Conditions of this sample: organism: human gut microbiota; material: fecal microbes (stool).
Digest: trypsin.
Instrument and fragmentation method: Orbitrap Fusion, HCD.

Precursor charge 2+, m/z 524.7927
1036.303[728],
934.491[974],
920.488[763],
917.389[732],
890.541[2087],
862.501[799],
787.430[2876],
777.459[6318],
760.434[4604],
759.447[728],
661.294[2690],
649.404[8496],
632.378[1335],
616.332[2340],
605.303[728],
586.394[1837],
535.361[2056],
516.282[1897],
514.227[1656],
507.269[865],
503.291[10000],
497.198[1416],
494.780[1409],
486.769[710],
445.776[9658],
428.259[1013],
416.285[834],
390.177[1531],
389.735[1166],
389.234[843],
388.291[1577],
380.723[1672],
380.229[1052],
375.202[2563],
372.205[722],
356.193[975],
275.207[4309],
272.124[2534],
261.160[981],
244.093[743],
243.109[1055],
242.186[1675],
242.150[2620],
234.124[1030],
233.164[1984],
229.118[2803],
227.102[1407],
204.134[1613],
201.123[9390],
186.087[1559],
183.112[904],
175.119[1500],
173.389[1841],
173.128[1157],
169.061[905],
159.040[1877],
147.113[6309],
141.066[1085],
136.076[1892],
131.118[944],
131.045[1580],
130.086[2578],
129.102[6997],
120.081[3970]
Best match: [+43.0058]-DLQNFLKK (90%)
Elemental formula: C47H77N13O14 | Calculated mass: 1047.5713 Da | Mass error: -0.4 ppm
Fragment matches:
120.081: immonium F
129.102: y1-H2O
130.086: y1-NH3
131.045: a1
147.113: y1
159.040: b1
233.164: internal FL-CO
242.150: internal LQ
242.186: internal LK
243.109: internal QN
261.160: internal FL
272.124: b2
275.207: y2
356.193: internal LQN
375.202: internal NFL
380.723: y6-NH3^2+
388.291: y3
389.234: y6^2+
390.177: internal QNF
445.776: y7^2+
497.198: b4-NH3
514.227: b4
516.282: parent-NH3^2+
535.361: y4
632.378: y5-NH3
649.404: y5
661.294: b5
760.434: y6-NH3
777.459: y6
890.541: y7